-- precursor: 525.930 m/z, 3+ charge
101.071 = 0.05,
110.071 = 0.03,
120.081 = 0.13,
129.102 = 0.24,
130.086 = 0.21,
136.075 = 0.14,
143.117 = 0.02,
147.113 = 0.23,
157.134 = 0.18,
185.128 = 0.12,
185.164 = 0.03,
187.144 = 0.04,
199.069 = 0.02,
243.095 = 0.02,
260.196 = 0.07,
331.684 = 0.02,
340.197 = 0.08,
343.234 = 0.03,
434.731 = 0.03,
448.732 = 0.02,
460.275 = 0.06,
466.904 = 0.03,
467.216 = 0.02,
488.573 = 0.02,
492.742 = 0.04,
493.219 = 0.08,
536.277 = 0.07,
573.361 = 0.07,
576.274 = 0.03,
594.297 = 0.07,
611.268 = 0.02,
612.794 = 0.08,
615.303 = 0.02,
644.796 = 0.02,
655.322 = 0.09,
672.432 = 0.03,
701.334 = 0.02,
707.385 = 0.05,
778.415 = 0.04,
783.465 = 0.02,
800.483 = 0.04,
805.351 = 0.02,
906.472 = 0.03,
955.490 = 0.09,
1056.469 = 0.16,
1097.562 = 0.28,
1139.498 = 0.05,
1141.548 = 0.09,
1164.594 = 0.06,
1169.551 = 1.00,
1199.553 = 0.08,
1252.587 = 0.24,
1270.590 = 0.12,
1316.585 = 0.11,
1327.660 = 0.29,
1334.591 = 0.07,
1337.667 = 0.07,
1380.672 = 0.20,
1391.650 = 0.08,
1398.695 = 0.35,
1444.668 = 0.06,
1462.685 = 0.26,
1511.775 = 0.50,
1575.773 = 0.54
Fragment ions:
- imm Q, 101.071
- y1-18, 129.102
- y1-17, 130.086
- y1, 147.113
- y3(2+), 187.144
- y2, 260.196
- y5, 573.361
- y7-17, 783.465
- b12, 1316.585
- prec, 1575.773
Best hit: DQNGETMARAELLK - 40% / none of these - 60%
Precursor neutral mass: 1574.768 Da

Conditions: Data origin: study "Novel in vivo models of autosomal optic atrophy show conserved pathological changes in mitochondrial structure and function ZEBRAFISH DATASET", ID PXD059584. Organism: Danio rerio. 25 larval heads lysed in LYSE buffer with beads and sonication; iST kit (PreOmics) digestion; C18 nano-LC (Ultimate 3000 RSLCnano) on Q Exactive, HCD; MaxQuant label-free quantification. Recorded for this sample: material: larval heads. Protease: trypsin. Mass spectrometer used: Q Exactive. These are deconvoluted peaks, so an ion of higher charge, the precursor included, can appear at its 1+ m/z.